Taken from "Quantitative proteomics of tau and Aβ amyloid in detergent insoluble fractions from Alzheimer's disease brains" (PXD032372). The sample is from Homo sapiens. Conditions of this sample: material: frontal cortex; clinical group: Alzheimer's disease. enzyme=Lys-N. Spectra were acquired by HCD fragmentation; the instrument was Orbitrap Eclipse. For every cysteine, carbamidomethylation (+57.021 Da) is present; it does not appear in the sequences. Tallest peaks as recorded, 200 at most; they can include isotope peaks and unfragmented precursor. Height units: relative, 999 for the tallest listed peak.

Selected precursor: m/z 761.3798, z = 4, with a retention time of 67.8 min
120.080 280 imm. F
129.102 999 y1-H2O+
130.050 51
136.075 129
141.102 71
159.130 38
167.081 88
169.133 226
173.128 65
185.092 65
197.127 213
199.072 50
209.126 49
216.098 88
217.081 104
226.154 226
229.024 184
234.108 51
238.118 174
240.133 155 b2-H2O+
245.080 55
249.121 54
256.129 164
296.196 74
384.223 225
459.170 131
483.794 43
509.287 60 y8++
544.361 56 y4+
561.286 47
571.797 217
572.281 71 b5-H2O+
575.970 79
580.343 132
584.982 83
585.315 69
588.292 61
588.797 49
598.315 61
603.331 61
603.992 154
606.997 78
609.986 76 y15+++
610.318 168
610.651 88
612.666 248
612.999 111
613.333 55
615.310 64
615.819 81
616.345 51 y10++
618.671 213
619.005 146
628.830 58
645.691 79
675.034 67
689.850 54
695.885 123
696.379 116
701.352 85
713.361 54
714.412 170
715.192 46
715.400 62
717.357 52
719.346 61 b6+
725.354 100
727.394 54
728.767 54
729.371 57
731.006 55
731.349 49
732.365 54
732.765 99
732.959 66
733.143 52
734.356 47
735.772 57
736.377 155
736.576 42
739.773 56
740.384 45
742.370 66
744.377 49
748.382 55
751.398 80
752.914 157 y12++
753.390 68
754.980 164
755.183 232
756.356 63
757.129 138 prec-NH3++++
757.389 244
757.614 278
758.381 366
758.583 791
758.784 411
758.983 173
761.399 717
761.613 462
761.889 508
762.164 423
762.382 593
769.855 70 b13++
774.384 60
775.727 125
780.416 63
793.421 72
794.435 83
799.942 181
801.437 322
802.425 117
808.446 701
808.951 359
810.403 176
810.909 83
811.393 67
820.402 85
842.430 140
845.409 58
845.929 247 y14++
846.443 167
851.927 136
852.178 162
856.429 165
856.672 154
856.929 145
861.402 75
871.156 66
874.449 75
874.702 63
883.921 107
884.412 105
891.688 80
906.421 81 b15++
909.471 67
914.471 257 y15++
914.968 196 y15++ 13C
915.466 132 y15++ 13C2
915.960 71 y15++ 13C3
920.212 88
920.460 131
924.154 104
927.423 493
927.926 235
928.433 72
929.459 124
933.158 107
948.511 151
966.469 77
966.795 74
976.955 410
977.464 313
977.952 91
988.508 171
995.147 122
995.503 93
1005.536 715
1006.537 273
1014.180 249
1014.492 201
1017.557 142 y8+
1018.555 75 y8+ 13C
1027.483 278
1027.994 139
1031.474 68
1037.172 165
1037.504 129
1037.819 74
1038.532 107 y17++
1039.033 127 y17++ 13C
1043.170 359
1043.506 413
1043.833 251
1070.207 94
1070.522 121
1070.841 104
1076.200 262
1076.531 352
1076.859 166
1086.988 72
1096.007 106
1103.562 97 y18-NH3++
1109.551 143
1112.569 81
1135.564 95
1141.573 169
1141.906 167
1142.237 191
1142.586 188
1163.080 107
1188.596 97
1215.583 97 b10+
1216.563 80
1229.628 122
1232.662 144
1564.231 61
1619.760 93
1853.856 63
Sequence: KEFNAETFTFHADICTLSEKERQIK, 90%
Monoisotopic mass: 3041.4917 Da
Mass error: -0.5 ppm
Matched intensity: 13%
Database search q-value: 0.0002
Taxon: Homo sapiens
Probable co-eluting peptide: KPSAPVVSGPAARATPQHTVSFTCESHGFSPRDITL, 5+, precursor 761.99. Ions: b2+ 226.154, b4+ 384.223, b6+ 580.343, y6+ 714.412, y8+ 948.511, y9+ 1005.536, y11+ 1229.628, y14+ 1619.760, y16+ 1853.856